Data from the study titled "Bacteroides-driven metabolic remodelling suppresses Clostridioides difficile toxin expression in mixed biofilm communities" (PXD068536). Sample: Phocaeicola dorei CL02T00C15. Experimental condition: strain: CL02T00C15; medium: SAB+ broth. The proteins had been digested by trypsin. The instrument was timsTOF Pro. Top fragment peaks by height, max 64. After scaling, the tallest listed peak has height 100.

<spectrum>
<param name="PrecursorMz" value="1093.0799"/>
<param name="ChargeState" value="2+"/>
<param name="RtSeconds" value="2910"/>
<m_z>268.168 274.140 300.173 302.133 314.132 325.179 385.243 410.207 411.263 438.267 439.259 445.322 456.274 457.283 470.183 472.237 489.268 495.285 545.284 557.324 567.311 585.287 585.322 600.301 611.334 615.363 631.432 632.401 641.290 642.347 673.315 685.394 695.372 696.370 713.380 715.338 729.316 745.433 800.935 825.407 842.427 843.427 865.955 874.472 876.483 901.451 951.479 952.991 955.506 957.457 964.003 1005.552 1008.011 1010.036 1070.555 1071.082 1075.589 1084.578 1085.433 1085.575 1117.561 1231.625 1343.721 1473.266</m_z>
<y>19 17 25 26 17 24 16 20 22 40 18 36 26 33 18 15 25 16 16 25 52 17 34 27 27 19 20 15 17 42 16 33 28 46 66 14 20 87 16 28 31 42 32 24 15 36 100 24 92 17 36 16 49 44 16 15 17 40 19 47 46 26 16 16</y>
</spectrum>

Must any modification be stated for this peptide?
The answer is no.

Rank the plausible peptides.
GILTAEGAEIINEENWGLKK
Confidence: high

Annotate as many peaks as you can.
302.133: internal-TAE, 385.243: b4, 438.267: b5-H2O, 456.274: b5, 557.324: a6, 567.311: b6-H2O, 585.322: b6, 642.347: b7, 695.372: b8-H2O, 713.380: b8, 745.433: y6, 842.427: b9, 874.472: y7, 951.479: y17^2+, 955.506: b10, 1008.011: y18^2+, 1117.561: y9, 1343.721: y11

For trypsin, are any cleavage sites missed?
1 missed, following K19.

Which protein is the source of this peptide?
Small ribosomal subunit protein bS6 (rpsF, A0A5C6KUV7), residues 28 to 47.

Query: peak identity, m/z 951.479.
m/z 951.479, ion y17^2+, the last 17 residues (TAEGAEIINEENWGLKK), charge 2+.